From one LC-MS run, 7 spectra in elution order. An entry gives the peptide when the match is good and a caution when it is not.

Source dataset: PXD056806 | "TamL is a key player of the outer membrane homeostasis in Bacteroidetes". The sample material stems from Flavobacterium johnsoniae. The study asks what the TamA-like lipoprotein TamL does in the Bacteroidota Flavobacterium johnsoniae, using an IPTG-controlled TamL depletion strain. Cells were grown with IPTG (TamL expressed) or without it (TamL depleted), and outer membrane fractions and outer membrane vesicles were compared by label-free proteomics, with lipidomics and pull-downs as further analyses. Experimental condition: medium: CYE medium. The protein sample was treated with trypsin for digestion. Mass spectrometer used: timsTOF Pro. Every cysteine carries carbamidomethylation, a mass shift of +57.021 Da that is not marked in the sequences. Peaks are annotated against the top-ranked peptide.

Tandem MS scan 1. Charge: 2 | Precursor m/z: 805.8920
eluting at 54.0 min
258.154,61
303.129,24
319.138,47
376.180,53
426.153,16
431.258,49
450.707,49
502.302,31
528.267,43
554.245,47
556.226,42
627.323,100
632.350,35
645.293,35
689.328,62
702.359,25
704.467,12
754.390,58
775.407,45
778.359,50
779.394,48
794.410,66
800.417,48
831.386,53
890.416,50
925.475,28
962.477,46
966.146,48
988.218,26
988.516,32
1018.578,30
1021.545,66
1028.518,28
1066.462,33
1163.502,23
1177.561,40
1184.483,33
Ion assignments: y4 at 431.26; y5 +A at 502.30; y7 +YE at 794.41; y9 +VQ at 1021.55; b3 +SNT at 303.13; b6 +TWV at 689.33; b10-NH3 at 1163.50
Likeliest peptide: SNTTWVQYEAGLNK
ID confidence: fairly confident
Close rivals: none close
Modifications: none
Error: -2.6 ppm
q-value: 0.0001
Neutral mass: 1609.769 Da
Order not shown by the fragments: S1-T3, T4-W5, Y8-E9, G11-K14

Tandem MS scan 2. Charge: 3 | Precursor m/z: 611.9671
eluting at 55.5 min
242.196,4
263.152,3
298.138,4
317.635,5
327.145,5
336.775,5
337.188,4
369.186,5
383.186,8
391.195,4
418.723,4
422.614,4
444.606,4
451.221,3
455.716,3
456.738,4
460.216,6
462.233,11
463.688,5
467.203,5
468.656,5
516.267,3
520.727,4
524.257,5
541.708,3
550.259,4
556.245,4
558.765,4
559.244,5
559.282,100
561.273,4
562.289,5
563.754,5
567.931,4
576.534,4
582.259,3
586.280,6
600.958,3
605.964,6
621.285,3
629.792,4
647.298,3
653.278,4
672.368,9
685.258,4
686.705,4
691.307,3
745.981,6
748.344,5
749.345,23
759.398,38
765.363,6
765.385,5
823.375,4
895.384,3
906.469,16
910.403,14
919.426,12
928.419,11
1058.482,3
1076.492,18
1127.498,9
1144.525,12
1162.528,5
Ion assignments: y3 +ESR at 391.20; y4 +A at 462.23; y5 +P at 559.28; y6 +L at 672.37; y7 +S at 759.40; y8 +F at 906.47; b7 at 765.36; b7 2+ at 383.19; b8 +Y at 928.42; b10 +FS at 1162.53; y13-H2O 2+ at 765.39; b6-H2O 2+ at 317.64; b7-NH3 at 748.34; b8-H2O 2+ at 455.72; b9-NH3 at 1058.48; b10-H2O at 1144.53; b11-NH3 2+ at 629.79; prec-H2O 3+ at 605.96; int(PAE) at 298.14; int(TNHN) at 467.20
Likeliest peptide: QGTNHNLYFSLPAESR
ID confidence: fairly confident
Close rivals: none close
Modifications: none
Error: -0.6 ppm
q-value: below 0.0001
Neutral mass: 1832.879 Da
Order not shown by the fragments: Q1-L7, E14-R16

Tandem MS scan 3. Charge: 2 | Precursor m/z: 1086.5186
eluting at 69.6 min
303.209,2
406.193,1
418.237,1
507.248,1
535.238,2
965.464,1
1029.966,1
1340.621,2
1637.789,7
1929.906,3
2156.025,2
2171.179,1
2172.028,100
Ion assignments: y2 +KR at 303.21; y3 +D at 418.24; y10 at 1340.62; y13 +PSI at 1637.79; y15 +YE at 1929.91; y15 2+ at 965.46; y16 2+ +E at 1029.97; b3 +IEY at 406.19; b4 +E at 535.24; prec at 2172.03
Likeliest peptide: IEYEPSIYYQYFASDKR
ID confidence: fairly confident
Close rivals: none close
Modifications: none
Error: +0.7 ppm
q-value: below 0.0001
Neutral mass: 2171.023 Da
Order not shown by the fragments: P5-I7, Y8-S14, K16-R17

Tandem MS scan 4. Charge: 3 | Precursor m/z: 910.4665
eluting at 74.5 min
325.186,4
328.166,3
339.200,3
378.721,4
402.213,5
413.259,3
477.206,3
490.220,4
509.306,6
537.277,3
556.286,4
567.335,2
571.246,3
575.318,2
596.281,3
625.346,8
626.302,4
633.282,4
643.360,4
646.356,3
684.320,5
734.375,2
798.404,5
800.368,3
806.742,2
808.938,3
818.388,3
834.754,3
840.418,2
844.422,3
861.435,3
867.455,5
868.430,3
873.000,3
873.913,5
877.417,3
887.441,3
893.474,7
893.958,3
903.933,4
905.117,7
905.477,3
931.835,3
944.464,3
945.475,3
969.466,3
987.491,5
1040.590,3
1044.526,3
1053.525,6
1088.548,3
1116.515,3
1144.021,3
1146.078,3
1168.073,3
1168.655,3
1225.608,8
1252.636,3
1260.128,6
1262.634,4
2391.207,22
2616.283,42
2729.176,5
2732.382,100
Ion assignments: y6 2+ at 378.72; y9 +GNL at 1040.59; y10 +Q at 1168.66; y16 2+ at 893.47; y21 at 2391.21; y22 2+ +Q at 1260.13; y22 3+ at 840.42; y23 +P at 2616.28; b3 +LPQ at 339.20; b6 +TDE at 684.32; b8 +LF at 944.46; b10 +GD at 1116.52; b5-H2O at 537.28; b8 iso1 at 945.48
Likeliest peptide: LPQTDELFGDGQFIQGNLNLKPER
ID confidence: fairly confident
Close rivals: none close
Modifications: none
Error: -1.6 ppm
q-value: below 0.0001
Neutral mass: 2728.378 Da
Order not shown by the fragments: T4-E6, L7-F8, G9-D10, G11-I14, G16-L18, N19-R24

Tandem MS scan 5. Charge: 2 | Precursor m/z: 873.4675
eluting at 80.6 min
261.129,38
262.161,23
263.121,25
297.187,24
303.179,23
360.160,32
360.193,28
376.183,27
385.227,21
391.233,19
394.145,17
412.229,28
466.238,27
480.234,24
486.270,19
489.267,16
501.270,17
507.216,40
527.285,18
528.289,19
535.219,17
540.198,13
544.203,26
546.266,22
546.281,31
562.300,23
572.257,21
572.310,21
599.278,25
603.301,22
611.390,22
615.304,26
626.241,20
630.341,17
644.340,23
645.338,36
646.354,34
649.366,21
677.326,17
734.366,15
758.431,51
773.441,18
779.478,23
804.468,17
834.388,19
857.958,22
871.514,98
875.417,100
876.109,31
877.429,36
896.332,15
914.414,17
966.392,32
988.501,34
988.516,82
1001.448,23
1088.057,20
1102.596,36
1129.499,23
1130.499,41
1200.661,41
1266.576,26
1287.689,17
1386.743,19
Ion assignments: y8 at 875.42; y9 +L at 988.52; y11 +VI at 1200.66; y12 +W at 1386.74; b2 +M[Oxidation]L at 261.13; b3 +V at 360.19; b4 +W at 546.28; b5 +V at 645.34; b6 +I at 758.43; b7 +L at 871.51; int(VWV) at 385.23
Likeliest peptide: M[Oxidation]LVWVILPPNFDASK
ID confidence: fairly confident
Close rivals: none close
Modifications: oxidation on M1
Error: -1.0 ppm
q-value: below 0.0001
Neutral mass: 1744.920 Da
Order not shown by the fragments: M1-L2, P8-K15

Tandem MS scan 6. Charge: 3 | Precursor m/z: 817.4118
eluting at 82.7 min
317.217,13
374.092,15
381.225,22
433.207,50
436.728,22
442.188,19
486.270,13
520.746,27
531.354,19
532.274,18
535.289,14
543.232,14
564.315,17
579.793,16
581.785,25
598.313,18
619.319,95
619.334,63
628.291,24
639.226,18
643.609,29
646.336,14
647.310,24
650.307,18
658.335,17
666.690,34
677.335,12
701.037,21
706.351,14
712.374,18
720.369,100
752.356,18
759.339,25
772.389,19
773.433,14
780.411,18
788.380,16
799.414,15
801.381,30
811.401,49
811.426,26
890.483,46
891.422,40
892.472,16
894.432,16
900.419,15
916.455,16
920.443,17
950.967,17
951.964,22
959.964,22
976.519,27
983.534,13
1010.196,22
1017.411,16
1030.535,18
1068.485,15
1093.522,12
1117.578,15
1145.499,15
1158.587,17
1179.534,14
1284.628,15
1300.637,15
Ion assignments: y5 at 619.32; y6 +T at 720.37; y8 +GL at 890.48; y15 2+ at 780.41; y18 2+ +PDF at 959.96; b5 at 532.27; b8 +PDF at 891.42; b11 +PGI at 1158.59; y8-H2O 2+ at 436.73; y18-H2O 2+ at 950.97; prec-H2O 3+ at 811.40
Likeliest peptide: LVDGFPDFPGIISDSGLTPAEFR
ID confidence: fairly confident
Close rivals: none close
Modifications: none
Error: -1.2 ppm
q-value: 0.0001
Neutral mass: 2449.214 Da
Order not shown by the fragments: L1-F5, P6-F8, P9-I11, I12-S15, G16-L17, P19-R23

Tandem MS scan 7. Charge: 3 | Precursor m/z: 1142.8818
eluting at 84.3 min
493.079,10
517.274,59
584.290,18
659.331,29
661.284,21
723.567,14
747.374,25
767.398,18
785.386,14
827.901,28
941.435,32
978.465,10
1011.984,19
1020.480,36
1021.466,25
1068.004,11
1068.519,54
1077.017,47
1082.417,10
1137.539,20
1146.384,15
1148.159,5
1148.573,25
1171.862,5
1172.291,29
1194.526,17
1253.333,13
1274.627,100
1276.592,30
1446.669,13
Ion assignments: y4 at 517.27; y6 +MV at 747.37; y11 at 1274.63
Likeliest peptide: GFNIGDTNTCITPVYLEGSIPEAMVMVNDLR
ID confidence: tentative
Close rivals: none close
Neutral mass: 3425.624 Da